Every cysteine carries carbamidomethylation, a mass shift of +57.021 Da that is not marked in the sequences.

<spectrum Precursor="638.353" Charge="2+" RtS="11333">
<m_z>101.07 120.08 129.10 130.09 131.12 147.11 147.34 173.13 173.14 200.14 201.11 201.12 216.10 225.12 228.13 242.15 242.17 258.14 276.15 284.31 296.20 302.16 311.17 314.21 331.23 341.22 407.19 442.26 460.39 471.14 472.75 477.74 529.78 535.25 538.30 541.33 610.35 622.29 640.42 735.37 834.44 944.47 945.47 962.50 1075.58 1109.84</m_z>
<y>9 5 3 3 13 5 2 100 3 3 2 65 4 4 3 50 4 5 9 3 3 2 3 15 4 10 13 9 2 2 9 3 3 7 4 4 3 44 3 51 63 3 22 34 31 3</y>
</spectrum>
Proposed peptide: SILQVLSQMEK (very high, 99%)
Modifications: none | Share of listed intensity explained: 90% | Protein match: Aspartate aminotransferase, cytoplasmic (GOT1, P17174) | Position in protein: 280-290 | Order not fixed by the main ion series: S1-I2
Fragment matches:
101.07 → imm Q
129.10 → y1-H2O
130.09 → y1-NH3
147.11 → y1
173.13 → a2
200.14 → int. QV-CO
201.12 → b2
216.10 → int. SQ
228.13 → int. QV
242.15 → int. LQ
258.14 → y2-H2O
276.15 → y2
296.20 → b3-H2O
314.21 → b3
341.22 → int. LQV
407.19 → y3
442.26 → b4
472.75 → y8-H2O^2
529.78 → y9-NH3^2
535.25 → y4
538.30 → y9^2
541.33 → b5
622.29 → y5
735.37 → y6
834.44 → y7
945.47 → y8-NH3
962.50 → y8
1075.58 → y9

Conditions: Sample source (organism): Homo sapiens. Conditions of this sample: method: Q Exactive, LC-MS/MS. The spectra were recorded with HCD fragmentation.